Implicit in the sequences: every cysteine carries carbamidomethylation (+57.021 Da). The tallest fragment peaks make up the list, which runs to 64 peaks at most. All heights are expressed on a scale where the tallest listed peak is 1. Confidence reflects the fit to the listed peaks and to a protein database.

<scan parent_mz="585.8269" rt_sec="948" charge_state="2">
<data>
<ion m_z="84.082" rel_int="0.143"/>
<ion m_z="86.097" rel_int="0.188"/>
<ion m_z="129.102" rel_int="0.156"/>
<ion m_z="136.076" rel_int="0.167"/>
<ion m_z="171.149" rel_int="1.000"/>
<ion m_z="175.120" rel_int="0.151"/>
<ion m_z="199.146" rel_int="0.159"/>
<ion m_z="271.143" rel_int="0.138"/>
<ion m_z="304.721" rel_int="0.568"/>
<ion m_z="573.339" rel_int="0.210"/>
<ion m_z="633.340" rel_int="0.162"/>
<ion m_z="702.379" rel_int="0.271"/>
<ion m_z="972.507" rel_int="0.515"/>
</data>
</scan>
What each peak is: y1 at 175.12, y5 at 702.38, y8 at 972.51, b2 at 199.15, a2 at 171.15, Imm-Y at 136.08
Likeliest peptide: VVQAAYARHR
ID confidence: 35%

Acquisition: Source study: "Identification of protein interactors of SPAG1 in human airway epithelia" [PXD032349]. Sample organism: Homo sapiens. Digestion: trypsin. Spectra were recorded on Q Exactive HF using HCD fragmentation.